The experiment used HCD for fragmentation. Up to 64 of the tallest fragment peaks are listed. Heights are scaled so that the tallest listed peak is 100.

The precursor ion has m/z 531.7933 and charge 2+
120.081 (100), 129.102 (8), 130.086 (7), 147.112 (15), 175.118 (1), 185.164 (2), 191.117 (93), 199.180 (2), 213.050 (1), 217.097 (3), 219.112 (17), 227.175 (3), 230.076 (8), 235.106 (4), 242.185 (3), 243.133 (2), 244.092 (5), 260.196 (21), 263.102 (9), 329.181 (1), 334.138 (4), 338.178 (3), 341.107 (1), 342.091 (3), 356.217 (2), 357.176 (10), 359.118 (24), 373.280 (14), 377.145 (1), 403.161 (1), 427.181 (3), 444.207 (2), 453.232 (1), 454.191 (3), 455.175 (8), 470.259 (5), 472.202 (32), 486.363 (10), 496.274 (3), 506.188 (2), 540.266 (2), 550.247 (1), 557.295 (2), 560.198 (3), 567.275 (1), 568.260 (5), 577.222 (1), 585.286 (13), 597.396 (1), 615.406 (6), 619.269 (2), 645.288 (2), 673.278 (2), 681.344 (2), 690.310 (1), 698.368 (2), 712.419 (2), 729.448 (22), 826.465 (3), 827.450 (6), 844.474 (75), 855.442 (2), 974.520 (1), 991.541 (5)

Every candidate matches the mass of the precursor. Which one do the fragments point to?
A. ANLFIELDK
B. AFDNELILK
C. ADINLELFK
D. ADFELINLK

Candidate B.

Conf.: high
Fragment annotation: y(1) = 147.112 | y(2) = 260.196 | y(3) = 373.280 | y(4) = 486.363 | y(5) = 615.406 | y(6) = 729.448 | y(7) = 844.474 | y(8) = 991.541 | y(8)++ = 496.274 | b(2) = 219.112 | b(3) = 334.138 | b(5) = 577.222 | b(6) = 690.310 | y(1)-H2O = 129.102 | y(1)-NH3 = 130.086 | y(2)-H2O = 242.185 | y(5)-H2O = 597.396 | y(6)-NH3 = 712.419 | y(7)-H2O = 826.465 | y(7)-NH3 = 827.450 | y(8)-NH3 = 974.520 | b(5)-NH3 = 560.198 | b(6)-NH3 = 673.278 | a(2) = 191.117 | LI-CO internal = 199.180 | LI internal = 227.175 | DN internal = 230.076 | FD-CO internal = 235.106 | EL internal = 243.133 | NE internal = 244.092 | FD internal = 263.102 | DNE-H2O internal = 341.107 | ELI internal = 356.217 | NEL internal = 357.176 | DNE internal = 359.118 | FDN internal = 377.145 | NELI internal = 470.259 | DNEL internal = 472.202 | FDNE internal = 506.188 | imm(F) = 120.081